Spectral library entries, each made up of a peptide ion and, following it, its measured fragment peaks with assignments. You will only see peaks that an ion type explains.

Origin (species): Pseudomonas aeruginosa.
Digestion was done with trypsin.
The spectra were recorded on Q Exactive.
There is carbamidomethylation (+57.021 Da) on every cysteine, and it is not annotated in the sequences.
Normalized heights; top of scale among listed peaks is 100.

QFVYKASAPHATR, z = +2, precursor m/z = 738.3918
110.072   21 imm(H)
120.081   9 imm(F)
136.076   33 imm(Y)
175.119   13 y1
235.119   4 internal PH
248.140   26 a2
258.124   24 b2-H2O
259.109   4 b2-NH3
276.135   34 b2
292.166   21 internal YK
329.198   2 y3-H2O
347.204   4 y3
357.193   12 b3-H2O
358.176   10 b3-NH3
375.203   43 b3
581.315   43 y5
652.353   13 y6
720.376   9 b6-NH3
810.423   100 y8
938.519   49 y9
1101.585   73 y10
1200.643   27 y11
1347.716   10 y12
Confidence: 0.99

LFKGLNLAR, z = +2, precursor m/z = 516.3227
175.119   6 y1
233.165   23 a2
473.284   8 y4
586.367   8 y5
643.389   86 y6
754.458   10 y7-NH3
771.484   100 y7
918.553   32 y8
1031.637   35 p
Confidence: 0.99

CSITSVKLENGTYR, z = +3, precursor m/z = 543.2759
133.043   16 a1
136.076   11 imm(Y)
173.129   10 internal SI-CO
175.119   11 y1
187.144   4 internal IT-CO
189.087   4 internal TS
197.129   4 internal IT-H2O
201.124   5 internal SI
215.139   9 internal IT
220.075   29 a2
228.171   7 internal VK
230.060   14 b2-H2O
248.070   28 b2
343.144   17 b3-H2O
361.154   4 b3
482.250   5 y8-NH3++
496.252   13 y4
593.269   5 y5-NH3
610.296   33 y5
625.329   5 y11-H2O++
721.326   5 y6-H2O
739.337   51 y6
852.422   87 y7
980.518   100 y8
1079.585   23 y9
1166.619   32 y10
1267.666   59 y11
1380.751   28 y12
1467.781   15 y13
Confidence: 0.99